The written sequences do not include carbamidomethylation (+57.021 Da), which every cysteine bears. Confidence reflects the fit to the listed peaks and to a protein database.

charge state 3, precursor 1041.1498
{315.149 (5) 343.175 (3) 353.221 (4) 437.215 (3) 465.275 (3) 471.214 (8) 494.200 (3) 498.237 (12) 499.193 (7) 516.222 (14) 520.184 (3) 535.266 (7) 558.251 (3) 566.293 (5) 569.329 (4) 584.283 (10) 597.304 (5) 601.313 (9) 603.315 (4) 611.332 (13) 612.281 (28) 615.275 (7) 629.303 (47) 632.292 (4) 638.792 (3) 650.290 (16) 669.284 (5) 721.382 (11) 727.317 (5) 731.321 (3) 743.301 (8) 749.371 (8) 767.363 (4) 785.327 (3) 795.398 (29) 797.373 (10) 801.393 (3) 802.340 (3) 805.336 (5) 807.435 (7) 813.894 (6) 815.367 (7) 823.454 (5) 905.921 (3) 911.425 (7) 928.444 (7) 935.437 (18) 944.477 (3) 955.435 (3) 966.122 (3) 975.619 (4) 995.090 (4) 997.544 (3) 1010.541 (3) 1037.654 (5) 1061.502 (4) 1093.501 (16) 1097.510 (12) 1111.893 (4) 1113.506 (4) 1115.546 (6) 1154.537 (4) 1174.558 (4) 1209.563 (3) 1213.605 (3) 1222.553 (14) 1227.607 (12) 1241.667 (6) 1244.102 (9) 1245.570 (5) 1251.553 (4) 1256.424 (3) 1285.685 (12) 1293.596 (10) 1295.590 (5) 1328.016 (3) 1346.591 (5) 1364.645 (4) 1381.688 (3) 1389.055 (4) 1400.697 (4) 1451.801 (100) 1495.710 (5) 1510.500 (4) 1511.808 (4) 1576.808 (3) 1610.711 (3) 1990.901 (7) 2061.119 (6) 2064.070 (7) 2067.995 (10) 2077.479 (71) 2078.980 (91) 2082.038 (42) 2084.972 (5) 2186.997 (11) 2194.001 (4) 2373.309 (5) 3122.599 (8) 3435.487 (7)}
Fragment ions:
y5 535.266
y6 650.290
y7 749.371
y8 935.437
y10 1093.501
y11 1222.553
y12 1293.596
y13 1364.645
y15 1610.711
y20 2194.001
y20 2+ 1097.510
b6 615.275
b8 815.367
b9 928.444
b11 1227.607
b21 2186.997
y6-H2O 632.292
y12-NH3 2+ 638.792
y13-H2O 1346.591
y19-NH3 1990.901
y22-H2O 2+ 1209.563
y23-NH3 2+ 1245.570
b7-NH3 669.284
b9-NH3 911.425
Peptide call: QSVGNEAEIWLGLNDMAAEGTWVDMTGAR
How sure: fairly confident, 90%
Runners-up: none
PTMs: none | Chemical formula: C133H205N37O46S2 | Calculated mass: 3120.4281 Da | Share of listed intensity explained: 20% | Cleavages seen: 13 of 28 | Protein: Tetranectin (CLEC3B, P05452) | Protein positions: 123-151 | Measured neutral mass: 3120.428 Da | Order taken from the database: Q1-E6, A7-E8, W10-L11, G12-N14, D15-M16, G20-T21, M25-R29

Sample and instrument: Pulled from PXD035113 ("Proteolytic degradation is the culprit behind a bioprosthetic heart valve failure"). Source organism: Homo sapiens. The study asks which factors drive structural valve deterioration of bioprosthetic heart valves fixed with ethylene glycol diglycidyl ether (EGDE) instead of glutaraldehyde. Proteomes of EGDE-treated bioprosthetic valves explanted because of structural valve deterioration were compared with native aortic valves excised for calcific aortic valve disease. Leaflet tissue homogenised in T-PER with protease inhibitors, acetone precipitation, urea, DTT/iodoacetamide, trypsin digestion, C18 ZipTip desalting; nanoUHPLC C18 (Bruker Fifteen column), timsTOF Pro DDA-PASEF, positive mode. Digested with trypsin.